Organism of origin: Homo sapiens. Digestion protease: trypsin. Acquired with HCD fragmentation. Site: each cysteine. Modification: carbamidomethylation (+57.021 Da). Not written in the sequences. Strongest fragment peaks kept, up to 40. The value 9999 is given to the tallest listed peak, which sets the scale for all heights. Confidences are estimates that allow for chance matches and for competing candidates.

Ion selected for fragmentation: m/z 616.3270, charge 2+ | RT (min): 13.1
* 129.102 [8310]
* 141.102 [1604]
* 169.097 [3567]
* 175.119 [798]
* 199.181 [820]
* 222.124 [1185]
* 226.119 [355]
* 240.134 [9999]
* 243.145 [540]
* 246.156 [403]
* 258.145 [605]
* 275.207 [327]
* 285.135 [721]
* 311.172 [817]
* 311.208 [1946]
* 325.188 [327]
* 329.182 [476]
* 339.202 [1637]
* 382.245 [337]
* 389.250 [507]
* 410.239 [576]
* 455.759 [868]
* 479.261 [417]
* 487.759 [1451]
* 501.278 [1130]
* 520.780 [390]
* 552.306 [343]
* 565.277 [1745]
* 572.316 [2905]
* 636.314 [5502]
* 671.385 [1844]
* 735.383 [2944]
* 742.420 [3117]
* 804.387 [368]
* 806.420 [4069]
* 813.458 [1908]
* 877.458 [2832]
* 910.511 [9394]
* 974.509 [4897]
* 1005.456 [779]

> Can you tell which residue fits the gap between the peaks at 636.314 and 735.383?
Gap 99.069: valine (V), residue mass 99.068.

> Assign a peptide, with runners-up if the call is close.
EKPAAVATAM[+15.9949]AR [0.99]

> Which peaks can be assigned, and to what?
PA-CO internal: 141.102
PA internal: 169.097
y1: 175.119
b2-H2O: 240.134
y2: 246.156
b2: 258.145
b7-H2O++: 325.188
PAAV internal: 339.202
PAAVA internal: 410.239
y10-CH4SO++: 455.759
b5-H2O: 479.261
y10++: 487.759
y5-CH4SO: 501.278
y5: 565.277
y6-CH4SO: 572.316
y6: 636.314
y7-CH4SO: 671.385
y7: 735.383
y8-CH4SO: 742.420
y8: 806.420
y9-CH4SO: 813.458
y9: 877.458
y10-CH4SO: 910.511
y10: 974.509

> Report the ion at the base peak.
The m/z 240.134 peak is b2-H2O, meaning the first 2 residues (EK), charge 1+ after loss of water.